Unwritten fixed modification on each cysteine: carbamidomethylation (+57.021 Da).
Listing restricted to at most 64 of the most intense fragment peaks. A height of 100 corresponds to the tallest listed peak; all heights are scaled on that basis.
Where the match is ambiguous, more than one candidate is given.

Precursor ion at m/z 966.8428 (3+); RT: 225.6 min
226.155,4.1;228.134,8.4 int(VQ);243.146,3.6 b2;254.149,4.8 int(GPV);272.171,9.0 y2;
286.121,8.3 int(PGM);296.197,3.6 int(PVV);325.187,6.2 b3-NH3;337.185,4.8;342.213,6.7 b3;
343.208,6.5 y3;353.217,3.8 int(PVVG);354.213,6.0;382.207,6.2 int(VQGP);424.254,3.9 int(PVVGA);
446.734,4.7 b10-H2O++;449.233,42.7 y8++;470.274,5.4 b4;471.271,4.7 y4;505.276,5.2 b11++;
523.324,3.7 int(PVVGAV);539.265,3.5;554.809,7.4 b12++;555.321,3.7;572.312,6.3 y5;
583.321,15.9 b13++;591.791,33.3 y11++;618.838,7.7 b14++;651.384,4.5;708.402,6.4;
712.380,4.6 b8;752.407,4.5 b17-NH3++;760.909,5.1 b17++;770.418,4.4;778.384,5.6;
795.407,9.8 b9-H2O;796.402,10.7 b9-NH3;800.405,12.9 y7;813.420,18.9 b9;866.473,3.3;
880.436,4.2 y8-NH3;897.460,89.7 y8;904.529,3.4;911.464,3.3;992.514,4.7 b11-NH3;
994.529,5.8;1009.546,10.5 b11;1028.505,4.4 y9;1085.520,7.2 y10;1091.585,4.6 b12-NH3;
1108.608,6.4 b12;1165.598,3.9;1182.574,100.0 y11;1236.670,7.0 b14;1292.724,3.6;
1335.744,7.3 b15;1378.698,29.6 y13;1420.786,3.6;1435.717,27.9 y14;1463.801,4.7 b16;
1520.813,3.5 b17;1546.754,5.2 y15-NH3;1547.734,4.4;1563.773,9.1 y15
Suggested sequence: [Carbamyl]-KAVQGGGATPVVGAVQGPVPGMPPMTQAPR, probability 99%
PTMs: carbamylation on the N-terminus
Theoretical neutral mass: 2897.5004 Da
Intensity explained: 89%
Cleavages seen: 21 of 29
Protein: U1 small nuclear ribonucleoprotein A (SNRPA, P09012)
Position in protein: 123-152
Residues whose order the peaks leave open: K1-A2, G5-A8, P10-V11, P18-V19, P24-M25, P29-R30

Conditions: This one is from Homo sapiens. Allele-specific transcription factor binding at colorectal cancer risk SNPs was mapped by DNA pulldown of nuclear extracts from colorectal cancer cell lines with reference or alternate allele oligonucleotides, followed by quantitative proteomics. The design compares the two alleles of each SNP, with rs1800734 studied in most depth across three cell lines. Experimental condition: strain: LoVo. Proteolysis was carried out with trypsin. The peptide ions were fragmented by HCD.